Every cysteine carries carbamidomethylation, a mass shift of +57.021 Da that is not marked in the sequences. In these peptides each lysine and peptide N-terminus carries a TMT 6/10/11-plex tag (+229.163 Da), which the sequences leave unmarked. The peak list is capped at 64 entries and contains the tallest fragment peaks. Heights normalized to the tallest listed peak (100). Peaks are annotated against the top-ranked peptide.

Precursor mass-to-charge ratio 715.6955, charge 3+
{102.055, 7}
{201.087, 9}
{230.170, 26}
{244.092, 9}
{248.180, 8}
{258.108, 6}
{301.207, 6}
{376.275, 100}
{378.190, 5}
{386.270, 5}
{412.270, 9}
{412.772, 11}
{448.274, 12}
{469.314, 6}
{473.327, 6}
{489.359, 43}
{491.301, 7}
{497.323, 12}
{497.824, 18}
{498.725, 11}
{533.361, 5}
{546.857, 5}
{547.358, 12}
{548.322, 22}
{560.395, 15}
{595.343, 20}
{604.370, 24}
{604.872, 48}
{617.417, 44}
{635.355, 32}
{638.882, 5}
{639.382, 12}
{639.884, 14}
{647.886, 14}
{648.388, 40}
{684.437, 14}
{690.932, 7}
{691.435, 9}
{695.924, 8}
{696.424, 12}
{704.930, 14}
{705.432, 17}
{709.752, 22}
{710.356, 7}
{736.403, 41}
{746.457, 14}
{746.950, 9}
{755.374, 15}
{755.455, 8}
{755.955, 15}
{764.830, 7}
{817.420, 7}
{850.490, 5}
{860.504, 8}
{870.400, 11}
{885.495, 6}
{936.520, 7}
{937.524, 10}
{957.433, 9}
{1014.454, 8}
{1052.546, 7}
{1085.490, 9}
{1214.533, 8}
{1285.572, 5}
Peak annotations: y1 +K at 376.28, y2 +I at 489.36, y3 +A at 560.40, y4 +G at 617.42, y5 +E at 746.46, y6 +N at 860.50, b1 +A at 301.21, b2 +F at 448.27, b3 +F at 595.34, b4 +C at 755.37, b5 +N(+0.98) at 870.40, b6 +S at 957.43, b7 +G at 1014.45, b8 +A at 1085.49, b9 +E at 1214.53, b10 +A at 1285.57, int. GAE at 258.11, immonium E at 102.06, cleaved tag at 230.17
Sequences that fit:
  AFFCN(+0.98)SGAEANEGAIK 0.99
Mods: deamidation on N5; Elemental formula: C88[13C]8H147N21[15N]2O30S; Error: +1.5 ppm; Intensity explained: 39%; Cleavages seen: 15 of 15; Protein's organism: Oceanidesulfovibrio marinus; Order taken from the database: none

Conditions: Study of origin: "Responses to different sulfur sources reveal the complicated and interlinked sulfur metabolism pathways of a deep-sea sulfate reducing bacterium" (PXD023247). In terms of species, the sample is from Oceanidesulfovibrio marinus. Conditions of this sample: run type: fraction series; strain: CS1; material: cells. Protein cleavage by trypsin. Instrument = Q Exactive Plus; fragmentation = HCD.